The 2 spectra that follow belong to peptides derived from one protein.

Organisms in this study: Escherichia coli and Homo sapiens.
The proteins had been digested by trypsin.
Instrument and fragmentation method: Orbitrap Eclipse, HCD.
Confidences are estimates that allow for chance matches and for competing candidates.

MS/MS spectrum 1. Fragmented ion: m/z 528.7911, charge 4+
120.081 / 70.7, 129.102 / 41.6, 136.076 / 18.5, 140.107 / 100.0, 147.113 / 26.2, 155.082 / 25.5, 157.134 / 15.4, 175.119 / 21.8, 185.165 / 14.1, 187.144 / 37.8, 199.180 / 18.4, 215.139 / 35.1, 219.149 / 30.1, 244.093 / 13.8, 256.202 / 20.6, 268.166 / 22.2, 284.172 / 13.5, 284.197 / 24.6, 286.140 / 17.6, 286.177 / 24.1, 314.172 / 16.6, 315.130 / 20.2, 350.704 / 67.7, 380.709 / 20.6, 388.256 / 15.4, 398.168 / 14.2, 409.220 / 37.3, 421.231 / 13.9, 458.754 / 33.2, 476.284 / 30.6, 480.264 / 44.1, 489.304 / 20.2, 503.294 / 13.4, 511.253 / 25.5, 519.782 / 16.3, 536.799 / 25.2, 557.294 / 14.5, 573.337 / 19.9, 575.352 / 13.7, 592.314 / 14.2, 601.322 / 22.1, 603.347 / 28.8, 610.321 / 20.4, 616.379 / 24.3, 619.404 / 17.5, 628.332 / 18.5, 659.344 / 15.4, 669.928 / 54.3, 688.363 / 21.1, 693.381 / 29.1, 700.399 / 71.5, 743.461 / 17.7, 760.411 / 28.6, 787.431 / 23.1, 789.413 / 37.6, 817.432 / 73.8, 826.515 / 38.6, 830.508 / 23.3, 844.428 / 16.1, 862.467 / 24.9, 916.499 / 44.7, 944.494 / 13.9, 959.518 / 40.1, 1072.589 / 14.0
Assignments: y1 +K 147.11, y2 +H 284.17, y3 +H 421.23, y6 +PEL 760.41, y6 2+ 380.71, y7 +G 817.43, y7 2+ 409.22, y8 +V 916.50, y8 2+ 458.75, y10 +GV 1072.59, y10 2+ 536.80, y11 2+ +E 601.32, y12 2+ +K(prop) 693.38, b2 +LT 215.14, b5 +VNE 557.29, b6 +A 628.33, y1-H2O 129.10, y11-H2O 2+ 592.31, a2 187.14, int(EGV) 286.14, int(NEA) 315.13
Top hit: LTVNEAVK(prop)EGVVGPELHHK, 90%

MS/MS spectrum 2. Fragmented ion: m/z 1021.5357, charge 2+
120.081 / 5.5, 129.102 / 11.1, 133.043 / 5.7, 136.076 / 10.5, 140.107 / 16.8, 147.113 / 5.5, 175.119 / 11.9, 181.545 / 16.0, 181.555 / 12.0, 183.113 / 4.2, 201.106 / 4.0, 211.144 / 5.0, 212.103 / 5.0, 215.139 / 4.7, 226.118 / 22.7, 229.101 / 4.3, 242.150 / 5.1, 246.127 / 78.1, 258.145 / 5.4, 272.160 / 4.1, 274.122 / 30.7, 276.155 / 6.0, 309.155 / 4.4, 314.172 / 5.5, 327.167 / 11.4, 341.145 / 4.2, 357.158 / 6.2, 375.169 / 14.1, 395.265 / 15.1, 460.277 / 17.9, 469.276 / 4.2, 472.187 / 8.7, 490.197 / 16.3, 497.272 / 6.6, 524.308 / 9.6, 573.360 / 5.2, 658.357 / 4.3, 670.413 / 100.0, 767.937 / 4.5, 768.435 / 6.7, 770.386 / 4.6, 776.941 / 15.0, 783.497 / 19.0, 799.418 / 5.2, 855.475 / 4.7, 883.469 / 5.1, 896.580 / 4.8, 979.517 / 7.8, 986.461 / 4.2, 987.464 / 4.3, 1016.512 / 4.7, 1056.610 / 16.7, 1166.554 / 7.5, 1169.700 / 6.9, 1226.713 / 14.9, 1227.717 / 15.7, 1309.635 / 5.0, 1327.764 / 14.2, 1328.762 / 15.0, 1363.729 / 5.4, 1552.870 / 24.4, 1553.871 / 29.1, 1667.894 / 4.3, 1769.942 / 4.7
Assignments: y1 +K 147.11, y2 +E 276.16, y3 +K(prop) 460.28, y4 +L 573.36, y5 +P 670.41, y6 +L 783.50, y7 +L 896.58, y8 +C(cam) 1056.61, y9 +L 1169.70, y10 +G 1226.71, y11 +T 1327.76, y13 +PQ 1552.87, y13 2+ 776.94, y14 +D 1667.89, b2 +C(cam)I 274.12, b3 +T 375.17, b4 +D 490.20, b9 986.46, y1-H2O 129.10, y2-H2O 258.15, y13-H2O 2+ 767.94, y13-NH3 2+ 768.44, b3-H2O 357.16, b4-H2O 472.19, a1 133.04, a2 246.13, int(LP) 211.14, int(IT) 215.14, int(PQ) 226.12, int(TGL) 272.16, int(PQT-H2O) 309.16, int(K(prop)E) 314.17, int(PQT) 327.17, int(DPQ) 341.15, int(PLK(prop)) 395.27, int(PQTGL) 497.27, int(PLK(prop)E) 524.31, b9 iso1 987.46, y10 iso1 1227.72, y11 iso1 1328.76, y13 iso1 1553.87
Top hit: C(cam)ITDPQTGLC(cam)LLPLK(prop)EK, 90%

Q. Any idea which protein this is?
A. Plectin (PLEC, Q15149, Homo sapiens).